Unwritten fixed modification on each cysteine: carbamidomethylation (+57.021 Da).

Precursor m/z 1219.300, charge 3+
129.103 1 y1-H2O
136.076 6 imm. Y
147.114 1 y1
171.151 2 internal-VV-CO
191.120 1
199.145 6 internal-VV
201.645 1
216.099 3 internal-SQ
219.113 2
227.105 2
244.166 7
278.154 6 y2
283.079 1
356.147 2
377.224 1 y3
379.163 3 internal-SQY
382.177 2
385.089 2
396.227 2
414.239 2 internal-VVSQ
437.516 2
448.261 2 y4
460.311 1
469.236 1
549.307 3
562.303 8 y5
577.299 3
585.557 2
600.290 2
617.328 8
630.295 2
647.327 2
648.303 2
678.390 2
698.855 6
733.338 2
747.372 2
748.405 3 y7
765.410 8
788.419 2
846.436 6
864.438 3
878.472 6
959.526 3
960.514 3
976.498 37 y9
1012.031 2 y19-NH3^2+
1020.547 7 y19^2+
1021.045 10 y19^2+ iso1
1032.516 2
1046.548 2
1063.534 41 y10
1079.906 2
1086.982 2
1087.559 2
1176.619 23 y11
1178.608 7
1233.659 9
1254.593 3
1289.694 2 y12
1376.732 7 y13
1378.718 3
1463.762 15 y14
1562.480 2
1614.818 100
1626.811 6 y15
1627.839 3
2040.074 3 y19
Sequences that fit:
#1 RETLLNSATTSLNSKVVSQYSSLLSPMSVNAVMK (90%)
Modifications: none
Formula: C156H267N43O53S2
Bond coverage: 14 of 33
Protein match: T-complex protein 1 subunit delta (CCT4, P50991)
Residues: 160-193
Species: Homo sapiens
Precursor neutral mass: 3654.878 Da

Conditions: This sample is of Homo sapiens origin. Acquired with HCD fragmentation.